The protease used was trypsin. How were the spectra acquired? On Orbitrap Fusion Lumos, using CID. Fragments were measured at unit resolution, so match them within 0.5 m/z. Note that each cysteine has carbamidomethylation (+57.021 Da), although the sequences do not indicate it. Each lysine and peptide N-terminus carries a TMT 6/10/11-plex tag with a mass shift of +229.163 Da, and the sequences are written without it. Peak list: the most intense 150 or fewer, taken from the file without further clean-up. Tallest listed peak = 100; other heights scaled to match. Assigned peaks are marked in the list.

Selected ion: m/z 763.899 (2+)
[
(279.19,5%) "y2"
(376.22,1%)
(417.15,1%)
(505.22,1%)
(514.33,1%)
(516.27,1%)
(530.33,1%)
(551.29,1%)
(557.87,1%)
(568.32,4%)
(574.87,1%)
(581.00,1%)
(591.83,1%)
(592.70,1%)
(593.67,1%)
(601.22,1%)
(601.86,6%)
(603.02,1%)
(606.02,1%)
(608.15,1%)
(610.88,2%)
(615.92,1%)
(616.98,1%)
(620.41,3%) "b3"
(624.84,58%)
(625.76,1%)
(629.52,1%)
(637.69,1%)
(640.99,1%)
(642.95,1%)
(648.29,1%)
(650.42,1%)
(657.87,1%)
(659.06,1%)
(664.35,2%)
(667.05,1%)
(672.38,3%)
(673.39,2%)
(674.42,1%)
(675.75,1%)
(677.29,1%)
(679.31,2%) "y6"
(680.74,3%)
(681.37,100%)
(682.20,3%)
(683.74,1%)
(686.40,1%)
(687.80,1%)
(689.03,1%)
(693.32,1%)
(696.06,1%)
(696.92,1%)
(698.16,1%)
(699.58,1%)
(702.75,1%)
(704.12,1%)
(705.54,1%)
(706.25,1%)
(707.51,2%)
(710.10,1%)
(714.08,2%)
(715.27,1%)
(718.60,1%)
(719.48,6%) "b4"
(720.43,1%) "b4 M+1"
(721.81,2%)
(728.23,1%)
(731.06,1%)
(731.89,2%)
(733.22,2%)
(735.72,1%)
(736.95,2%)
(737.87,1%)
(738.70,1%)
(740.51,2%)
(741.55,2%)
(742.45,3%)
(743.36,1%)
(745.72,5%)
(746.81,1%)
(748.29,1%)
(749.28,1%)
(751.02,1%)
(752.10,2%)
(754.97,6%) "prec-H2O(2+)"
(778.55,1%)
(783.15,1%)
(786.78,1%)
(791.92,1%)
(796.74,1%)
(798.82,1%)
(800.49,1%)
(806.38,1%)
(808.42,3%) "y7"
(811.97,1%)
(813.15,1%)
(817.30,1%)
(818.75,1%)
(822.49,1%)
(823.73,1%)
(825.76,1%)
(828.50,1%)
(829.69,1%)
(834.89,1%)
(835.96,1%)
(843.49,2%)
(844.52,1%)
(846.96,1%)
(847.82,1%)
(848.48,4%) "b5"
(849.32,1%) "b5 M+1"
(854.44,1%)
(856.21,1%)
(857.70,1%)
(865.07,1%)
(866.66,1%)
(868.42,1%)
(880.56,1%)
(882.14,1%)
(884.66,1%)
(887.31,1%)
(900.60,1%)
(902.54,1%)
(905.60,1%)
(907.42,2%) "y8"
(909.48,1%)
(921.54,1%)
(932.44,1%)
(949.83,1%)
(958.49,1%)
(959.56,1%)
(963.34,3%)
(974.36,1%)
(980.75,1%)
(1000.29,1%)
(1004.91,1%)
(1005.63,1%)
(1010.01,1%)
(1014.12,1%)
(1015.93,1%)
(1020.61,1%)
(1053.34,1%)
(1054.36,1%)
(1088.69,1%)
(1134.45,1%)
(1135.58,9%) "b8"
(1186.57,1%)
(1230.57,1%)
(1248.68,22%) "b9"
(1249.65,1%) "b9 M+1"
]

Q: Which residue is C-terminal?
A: It is phenylalanine (F).

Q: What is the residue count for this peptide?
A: Number of residues: 11.

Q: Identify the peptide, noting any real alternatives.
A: NYIVEDGDIIF (0.99)

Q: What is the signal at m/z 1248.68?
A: Ion b9 is the peak at m/z 1248.68: the first 9 residues (NYIVEDGDI), charge 1+.